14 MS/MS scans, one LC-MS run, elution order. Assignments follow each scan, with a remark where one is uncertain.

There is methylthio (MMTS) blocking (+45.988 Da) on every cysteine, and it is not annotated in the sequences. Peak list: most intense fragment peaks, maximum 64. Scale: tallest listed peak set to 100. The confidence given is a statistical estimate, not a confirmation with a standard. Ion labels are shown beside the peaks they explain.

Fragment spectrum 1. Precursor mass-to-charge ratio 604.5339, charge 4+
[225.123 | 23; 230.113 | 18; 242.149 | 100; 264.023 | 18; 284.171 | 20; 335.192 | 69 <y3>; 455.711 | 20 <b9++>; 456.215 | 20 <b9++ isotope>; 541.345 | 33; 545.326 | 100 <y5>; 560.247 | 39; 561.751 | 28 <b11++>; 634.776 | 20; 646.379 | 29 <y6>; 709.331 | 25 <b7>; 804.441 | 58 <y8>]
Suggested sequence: RAEGSHANSPDSSNSNGTTPISTK
Assignment confidence: strong
Alternatives: none found
Modifications: none
Molecular formula: C95H155N33O41
Stretches of unproven order: R1-A7, N8-S9, P10-D11, S12-N16, G17-T18, P20-I21, S22-K24

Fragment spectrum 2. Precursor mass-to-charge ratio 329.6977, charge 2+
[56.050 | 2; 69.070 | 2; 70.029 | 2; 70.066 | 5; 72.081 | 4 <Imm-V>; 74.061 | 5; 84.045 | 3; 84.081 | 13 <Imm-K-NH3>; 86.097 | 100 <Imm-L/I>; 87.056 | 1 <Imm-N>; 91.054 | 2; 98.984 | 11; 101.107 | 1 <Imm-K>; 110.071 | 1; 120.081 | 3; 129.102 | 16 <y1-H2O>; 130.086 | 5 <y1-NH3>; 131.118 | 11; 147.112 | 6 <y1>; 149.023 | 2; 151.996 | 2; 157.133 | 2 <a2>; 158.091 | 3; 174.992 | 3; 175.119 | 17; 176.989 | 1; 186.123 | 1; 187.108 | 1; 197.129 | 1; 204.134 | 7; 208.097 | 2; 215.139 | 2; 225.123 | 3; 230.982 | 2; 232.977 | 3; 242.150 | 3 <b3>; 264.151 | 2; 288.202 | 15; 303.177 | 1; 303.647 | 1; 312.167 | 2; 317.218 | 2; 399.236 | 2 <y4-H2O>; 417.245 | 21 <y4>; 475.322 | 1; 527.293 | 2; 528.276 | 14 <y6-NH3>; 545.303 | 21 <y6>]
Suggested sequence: IAGGNVK
Assignment confidence: moderate
Alternatives: none found

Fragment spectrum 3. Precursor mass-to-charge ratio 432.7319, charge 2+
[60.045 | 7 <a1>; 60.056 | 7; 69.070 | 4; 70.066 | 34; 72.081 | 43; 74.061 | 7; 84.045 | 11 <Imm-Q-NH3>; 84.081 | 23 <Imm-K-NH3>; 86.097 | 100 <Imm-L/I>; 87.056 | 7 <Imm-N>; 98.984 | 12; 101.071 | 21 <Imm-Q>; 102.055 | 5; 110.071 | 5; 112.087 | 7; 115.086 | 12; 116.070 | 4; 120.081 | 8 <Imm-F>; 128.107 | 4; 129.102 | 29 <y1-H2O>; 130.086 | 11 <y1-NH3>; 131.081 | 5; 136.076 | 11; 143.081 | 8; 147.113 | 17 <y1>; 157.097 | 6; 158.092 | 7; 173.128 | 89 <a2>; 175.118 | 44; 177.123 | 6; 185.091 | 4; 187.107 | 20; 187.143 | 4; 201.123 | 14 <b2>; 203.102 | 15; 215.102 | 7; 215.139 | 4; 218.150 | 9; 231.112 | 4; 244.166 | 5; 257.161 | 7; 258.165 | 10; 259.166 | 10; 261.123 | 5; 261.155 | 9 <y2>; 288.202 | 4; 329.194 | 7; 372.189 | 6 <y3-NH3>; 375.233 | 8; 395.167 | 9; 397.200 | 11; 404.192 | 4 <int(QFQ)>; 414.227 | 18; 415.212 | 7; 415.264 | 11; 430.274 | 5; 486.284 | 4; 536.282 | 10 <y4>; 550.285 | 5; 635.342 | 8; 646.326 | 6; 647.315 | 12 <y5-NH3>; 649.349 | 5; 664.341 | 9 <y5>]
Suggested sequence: SIQFQNK
Assignment confidence: weak
Alternatives: SLQFNQK (weak)
Another sequence also explains some of the peaks.

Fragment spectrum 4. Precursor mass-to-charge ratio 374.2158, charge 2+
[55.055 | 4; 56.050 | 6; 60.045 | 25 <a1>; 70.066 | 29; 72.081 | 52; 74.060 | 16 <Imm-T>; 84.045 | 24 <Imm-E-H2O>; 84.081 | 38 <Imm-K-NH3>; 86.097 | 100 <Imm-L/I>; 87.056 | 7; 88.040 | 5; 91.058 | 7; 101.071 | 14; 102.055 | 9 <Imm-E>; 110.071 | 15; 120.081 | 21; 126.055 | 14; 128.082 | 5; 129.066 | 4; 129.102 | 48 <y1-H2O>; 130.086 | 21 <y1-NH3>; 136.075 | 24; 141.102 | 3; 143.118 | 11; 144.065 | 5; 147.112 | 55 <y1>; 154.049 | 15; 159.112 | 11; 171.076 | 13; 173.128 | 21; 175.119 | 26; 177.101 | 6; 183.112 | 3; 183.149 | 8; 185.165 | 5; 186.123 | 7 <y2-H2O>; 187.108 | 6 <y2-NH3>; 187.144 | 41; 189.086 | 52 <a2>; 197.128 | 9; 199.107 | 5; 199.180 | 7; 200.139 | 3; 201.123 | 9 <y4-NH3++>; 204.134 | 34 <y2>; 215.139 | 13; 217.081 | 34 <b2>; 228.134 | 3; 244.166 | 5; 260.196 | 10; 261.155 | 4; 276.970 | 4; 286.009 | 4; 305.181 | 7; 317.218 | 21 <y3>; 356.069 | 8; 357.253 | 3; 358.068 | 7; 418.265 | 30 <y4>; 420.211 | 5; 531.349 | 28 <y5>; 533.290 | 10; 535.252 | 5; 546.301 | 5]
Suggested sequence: SEITLGK
Assignment confidence: very strong
Alternatives: none found
Modifications: none
Molecular formula: C32H58N8O12
Stretches of unproven order: S1-E2

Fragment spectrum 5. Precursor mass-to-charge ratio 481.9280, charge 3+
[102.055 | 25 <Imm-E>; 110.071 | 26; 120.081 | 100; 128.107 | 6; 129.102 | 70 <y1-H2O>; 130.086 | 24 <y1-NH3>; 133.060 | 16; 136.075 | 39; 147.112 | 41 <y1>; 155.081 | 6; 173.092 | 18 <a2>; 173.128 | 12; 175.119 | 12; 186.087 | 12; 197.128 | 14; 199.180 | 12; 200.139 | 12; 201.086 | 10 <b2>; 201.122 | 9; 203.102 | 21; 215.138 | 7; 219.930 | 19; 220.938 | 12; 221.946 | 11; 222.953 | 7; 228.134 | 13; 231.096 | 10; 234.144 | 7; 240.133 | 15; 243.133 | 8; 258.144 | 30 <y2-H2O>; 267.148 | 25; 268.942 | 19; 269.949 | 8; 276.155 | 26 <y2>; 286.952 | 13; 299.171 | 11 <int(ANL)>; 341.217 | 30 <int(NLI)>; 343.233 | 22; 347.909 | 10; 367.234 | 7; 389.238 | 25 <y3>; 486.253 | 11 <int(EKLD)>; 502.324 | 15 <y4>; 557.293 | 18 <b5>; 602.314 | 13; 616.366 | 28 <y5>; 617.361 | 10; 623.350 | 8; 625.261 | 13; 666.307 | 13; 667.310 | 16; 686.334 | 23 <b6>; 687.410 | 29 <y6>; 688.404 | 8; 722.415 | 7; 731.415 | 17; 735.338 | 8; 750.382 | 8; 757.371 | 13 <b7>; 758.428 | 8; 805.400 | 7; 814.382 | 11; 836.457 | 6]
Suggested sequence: AEKLDEAANLIEK
Assignment confidence: very strong
Alternatives: none found
Modifications: none
Molecular formula: C62H106N16O23
Stretches of unproven order: A1-E2, K3-D5

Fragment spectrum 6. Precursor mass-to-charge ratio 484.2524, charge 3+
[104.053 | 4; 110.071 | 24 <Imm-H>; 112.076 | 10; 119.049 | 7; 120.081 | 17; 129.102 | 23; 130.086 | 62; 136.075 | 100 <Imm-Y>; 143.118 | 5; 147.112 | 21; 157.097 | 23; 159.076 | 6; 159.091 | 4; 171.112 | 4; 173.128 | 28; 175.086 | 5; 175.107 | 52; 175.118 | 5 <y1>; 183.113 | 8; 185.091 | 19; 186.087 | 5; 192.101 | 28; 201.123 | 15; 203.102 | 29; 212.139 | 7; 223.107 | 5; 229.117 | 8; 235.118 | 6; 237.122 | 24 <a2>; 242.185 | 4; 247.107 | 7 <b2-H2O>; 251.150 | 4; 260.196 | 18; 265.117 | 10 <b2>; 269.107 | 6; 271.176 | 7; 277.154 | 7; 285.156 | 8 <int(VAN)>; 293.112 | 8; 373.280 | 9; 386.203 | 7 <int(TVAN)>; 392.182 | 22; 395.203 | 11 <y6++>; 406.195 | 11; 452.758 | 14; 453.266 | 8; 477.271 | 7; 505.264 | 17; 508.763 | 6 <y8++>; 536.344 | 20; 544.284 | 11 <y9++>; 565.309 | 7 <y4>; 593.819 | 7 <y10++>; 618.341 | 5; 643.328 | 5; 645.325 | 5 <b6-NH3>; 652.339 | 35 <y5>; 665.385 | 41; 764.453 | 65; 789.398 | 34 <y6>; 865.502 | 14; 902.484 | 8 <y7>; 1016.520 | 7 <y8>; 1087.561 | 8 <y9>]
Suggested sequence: YTVANLHSLNYR
Assignment confidence: very strong
Alternatives: none found
Modifications: none
Molecular formula: C65H99N19O19
Stretches of unproven order: Y1-T2, L9-Y11
Probably mixed in: TTVEYLIK (2+), giving 147.112 = y1, 203.102 = b2, 260.196 = y2, 373.280 = y3, 536.344 = y4, 665.385 = y5, 764.453 = y6, 865.502 = y7

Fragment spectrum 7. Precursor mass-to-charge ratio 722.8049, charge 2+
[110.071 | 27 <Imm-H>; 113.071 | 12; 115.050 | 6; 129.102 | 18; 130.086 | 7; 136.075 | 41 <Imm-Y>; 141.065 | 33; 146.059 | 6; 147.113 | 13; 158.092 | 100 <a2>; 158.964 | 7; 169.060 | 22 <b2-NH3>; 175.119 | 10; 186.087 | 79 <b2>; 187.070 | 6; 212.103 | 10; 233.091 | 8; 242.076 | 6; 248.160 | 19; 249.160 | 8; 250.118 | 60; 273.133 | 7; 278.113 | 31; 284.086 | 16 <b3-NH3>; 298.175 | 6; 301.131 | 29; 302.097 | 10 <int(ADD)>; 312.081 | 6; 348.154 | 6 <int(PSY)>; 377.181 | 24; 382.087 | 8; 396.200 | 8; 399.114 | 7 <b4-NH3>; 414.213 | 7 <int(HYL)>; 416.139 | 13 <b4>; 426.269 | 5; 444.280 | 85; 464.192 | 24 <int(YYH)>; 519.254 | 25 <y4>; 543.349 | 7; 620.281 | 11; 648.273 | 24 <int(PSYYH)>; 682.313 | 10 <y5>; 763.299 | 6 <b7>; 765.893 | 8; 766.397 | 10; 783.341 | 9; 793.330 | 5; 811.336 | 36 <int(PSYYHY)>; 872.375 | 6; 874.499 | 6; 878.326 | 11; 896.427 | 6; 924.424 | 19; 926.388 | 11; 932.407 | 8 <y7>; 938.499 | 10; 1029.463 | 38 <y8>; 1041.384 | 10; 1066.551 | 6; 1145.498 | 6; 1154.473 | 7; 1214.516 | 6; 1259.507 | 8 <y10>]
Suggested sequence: NADDPSYYHYLS
Assignment confidence: strong
Alternatives: none found
Modifications: none
Molecular formula: C65H85N15O23
Stretches of unproven order: N1-A2, S6-Y7, H9-S12
Probably mixed in: NYVQTM(+15.99)FVPVTK (2+), giving 147.113 = y1, 248.160 = y2, 278.113 = b2, 377.181 = b3, 444.280 = y4, 543.349 = y5, 938.499 = y8, 1066.551 = y9

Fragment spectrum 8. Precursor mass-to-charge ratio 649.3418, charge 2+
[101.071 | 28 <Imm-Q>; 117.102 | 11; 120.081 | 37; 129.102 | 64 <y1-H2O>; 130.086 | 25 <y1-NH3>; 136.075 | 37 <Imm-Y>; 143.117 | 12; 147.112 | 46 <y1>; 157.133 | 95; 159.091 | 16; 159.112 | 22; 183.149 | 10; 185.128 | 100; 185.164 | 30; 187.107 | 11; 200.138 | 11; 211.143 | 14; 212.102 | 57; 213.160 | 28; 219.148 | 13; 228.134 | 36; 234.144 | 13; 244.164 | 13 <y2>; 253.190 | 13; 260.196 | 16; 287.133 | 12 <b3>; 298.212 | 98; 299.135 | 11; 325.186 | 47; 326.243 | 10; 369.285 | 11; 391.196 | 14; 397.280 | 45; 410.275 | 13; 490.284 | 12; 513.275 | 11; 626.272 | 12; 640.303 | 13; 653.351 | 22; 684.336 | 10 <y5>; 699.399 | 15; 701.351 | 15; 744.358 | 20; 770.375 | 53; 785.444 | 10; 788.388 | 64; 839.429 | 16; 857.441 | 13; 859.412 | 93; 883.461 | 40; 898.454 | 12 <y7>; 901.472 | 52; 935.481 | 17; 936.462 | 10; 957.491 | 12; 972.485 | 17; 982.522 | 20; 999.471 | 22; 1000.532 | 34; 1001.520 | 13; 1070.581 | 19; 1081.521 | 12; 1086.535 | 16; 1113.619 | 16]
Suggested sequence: SAQITLYYNPK
Assignment confidence: strong
Alternatives: none found
Modifications: none
Molecular formula: C60H92N14O18
Stretches of unproven order: S1-Q3, T5-L6, Y7-N9

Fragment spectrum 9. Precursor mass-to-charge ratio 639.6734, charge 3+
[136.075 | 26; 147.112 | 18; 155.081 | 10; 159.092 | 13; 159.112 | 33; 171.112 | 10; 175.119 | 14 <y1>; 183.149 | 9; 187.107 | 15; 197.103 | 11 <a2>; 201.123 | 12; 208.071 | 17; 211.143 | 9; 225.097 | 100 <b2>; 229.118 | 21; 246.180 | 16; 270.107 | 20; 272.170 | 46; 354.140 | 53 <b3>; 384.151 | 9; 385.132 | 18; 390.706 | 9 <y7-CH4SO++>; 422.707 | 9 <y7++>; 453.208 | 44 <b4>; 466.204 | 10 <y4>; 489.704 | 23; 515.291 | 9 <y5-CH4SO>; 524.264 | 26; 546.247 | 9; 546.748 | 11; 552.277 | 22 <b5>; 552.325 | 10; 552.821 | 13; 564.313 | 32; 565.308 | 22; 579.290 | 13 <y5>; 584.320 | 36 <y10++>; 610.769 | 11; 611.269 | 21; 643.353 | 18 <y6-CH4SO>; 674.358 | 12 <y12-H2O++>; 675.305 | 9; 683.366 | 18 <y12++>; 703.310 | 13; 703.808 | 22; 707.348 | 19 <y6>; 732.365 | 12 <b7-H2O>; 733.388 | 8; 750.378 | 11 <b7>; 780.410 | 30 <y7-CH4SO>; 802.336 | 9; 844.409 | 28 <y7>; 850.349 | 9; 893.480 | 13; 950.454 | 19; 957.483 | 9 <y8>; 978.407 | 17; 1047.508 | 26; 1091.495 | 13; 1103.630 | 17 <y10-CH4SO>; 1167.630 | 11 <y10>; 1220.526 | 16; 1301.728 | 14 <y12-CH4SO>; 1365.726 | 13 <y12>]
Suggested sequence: SHEVVPTPLIHQISGM(+15.99)R
Assignment confidence: very strong
Alternatives: none found
Modifications: oxidation on M16
Molecular formula: C83H137N25O25S
Stretches of unproven order: S1-H2, P6-T7, P8-L9, S14-M16

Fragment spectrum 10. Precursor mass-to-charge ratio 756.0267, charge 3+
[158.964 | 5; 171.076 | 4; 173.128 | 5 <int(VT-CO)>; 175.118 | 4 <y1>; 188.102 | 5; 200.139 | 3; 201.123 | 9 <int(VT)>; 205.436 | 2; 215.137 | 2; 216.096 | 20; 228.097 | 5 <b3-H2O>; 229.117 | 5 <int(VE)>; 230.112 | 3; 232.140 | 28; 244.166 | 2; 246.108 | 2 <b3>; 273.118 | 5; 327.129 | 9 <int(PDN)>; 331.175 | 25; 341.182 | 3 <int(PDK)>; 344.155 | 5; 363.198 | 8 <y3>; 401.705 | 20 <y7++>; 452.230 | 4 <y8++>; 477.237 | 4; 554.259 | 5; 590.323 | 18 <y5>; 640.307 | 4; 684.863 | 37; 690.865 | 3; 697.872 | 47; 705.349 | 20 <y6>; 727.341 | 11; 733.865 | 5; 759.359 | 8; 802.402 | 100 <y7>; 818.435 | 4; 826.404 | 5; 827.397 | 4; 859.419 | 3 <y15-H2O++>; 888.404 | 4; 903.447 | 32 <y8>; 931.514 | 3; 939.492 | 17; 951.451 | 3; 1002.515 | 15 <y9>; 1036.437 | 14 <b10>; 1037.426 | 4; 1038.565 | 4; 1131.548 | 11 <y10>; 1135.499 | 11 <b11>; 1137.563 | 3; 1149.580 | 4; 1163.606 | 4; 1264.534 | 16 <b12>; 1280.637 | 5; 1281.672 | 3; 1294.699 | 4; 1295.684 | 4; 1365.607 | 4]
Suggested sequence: GSTMGPDKDFVEVTPDNISTR
Assignment confidence: very strong
Alternatives: none found
Modifications: none
Molecular formula: C95H152N26O36S
Stretches of unproven order: G1-T3, M4-F10, N17-I18, S19-T20

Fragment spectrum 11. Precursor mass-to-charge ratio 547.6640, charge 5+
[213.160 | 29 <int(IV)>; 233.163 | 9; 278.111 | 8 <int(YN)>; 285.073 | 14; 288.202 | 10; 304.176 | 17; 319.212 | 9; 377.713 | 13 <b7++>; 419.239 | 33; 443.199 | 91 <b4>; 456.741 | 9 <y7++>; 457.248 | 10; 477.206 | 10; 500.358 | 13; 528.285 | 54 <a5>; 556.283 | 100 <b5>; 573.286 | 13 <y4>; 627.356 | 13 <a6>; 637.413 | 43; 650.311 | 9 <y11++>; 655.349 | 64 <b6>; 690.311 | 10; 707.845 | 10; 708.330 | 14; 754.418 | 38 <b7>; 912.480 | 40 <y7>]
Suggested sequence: RGDNIVVLAACYNNDGTPNKFNHR
Assignment confidence: strong
Alternatives: none found
Modifications: only the fixed ones
Molecular formula: C115H180N38O36S2
Stretches of unproven order: R1-N4, L8-N13, N14-T17, P18-K20, F21-R24

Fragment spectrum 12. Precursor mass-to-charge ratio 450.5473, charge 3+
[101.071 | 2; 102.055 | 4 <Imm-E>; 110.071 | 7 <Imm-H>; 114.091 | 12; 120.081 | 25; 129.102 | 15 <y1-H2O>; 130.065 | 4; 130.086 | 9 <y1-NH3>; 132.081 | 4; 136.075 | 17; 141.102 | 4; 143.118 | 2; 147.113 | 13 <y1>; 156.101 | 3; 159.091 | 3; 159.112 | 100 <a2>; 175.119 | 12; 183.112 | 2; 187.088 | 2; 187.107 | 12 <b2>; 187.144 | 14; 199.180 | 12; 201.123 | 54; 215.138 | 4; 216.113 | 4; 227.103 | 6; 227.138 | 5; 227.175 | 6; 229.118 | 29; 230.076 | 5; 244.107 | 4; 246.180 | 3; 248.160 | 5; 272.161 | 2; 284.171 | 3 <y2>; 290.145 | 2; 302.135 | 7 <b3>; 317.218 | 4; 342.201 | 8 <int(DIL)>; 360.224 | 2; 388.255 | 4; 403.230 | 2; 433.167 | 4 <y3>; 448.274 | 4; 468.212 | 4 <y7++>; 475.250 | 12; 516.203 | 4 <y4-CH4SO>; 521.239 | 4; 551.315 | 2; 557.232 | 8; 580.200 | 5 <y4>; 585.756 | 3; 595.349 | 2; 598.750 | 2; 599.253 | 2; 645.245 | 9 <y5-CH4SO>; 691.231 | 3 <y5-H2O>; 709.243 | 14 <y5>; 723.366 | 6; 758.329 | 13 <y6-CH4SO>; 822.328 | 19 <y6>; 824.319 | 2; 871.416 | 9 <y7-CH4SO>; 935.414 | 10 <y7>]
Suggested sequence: SVDILLEM(+15.99)CHK
Assignment confidence: very strong
Alternatives: none found
Modifications: oxidation on M8
Molecular formula: C56H96N14O18S3
Stretches of unproven order: S1-V2

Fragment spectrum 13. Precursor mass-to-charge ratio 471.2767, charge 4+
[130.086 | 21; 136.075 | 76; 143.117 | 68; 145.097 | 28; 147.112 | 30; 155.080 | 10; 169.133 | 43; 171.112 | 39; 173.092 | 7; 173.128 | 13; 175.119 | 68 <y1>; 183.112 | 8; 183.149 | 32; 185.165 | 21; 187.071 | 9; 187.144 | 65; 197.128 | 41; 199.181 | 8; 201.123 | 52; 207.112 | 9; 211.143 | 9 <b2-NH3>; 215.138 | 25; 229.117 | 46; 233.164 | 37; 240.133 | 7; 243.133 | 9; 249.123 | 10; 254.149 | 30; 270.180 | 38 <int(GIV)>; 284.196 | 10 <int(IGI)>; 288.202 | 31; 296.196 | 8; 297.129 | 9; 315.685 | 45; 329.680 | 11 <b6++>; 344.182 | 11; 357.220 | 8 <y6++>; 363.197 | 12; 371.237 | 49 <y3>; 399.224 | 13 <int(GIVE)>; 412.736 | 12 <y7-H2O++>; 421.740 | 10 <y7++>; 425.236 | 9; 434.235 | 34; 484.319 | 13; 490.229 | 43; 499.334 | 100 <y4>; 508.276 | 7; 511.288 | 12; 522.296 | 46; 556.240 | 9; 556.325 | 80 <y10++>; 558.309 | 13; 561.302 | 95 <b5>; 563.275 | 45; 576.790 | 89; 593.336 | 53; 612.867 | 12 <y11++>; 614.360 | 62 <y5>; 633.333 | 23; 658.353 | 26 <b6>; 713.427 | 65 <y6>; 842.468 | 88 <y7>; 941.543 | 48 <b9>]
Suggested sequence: VKGEFPIGIVEVDKPVR
Assignment confidence: very strong
Alternatives: none found
Modifications: none
Molecular formula: C87H144N22O24
Stretches of unproven order: V1-F5, G8-I9, P15-V16

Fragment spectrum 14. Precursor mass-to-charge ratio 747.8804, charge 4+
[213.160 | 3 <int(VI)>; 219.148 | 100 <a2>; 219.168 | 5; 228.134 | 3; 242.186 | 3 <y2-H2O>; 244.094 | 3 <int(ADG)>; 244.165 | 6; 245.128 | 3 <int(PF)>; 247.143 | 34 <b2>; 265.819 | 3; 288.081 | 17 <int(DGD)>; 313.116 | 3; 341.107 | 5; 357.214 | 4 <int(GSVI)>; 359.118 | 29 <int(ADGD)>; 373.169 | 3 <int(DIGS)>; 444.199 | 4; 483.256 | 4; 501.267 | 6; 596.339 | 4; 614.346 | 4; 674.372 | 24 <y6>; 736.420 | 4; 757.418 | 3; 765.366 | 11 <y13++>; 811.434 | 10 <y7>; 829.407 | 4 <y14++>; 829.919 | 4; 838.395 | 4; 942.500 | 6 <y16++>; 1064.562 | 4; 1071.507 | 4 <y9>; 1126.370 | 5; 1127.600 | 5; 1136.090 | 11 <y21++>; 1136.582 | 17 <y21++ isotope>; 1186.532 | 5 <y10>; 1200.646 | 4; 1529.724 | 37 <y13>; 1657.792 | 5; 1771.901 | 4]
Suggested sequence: FVADGDIGSGSVIIKPFVDMEHPETSIK
Assignment confidence: strong
Alternatives: none found
Modifications: none
Molecular formula: C134H210N32O43S
Stretches of unproven order: F1-V2, A3-I7, G8-V12, P16-V18, M20-E21, P23-K28

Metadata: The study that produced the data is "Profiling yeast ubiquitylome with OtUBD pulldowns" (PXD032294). Taxonomy: Saccharomyces cerevisiae. Experimental condition: material: whole cell lysate, affinity pulldown eluate; medium: YPD; time: mid-exponential phase. enzyme=trypsin. The instrument in this experiment was Q Exactive.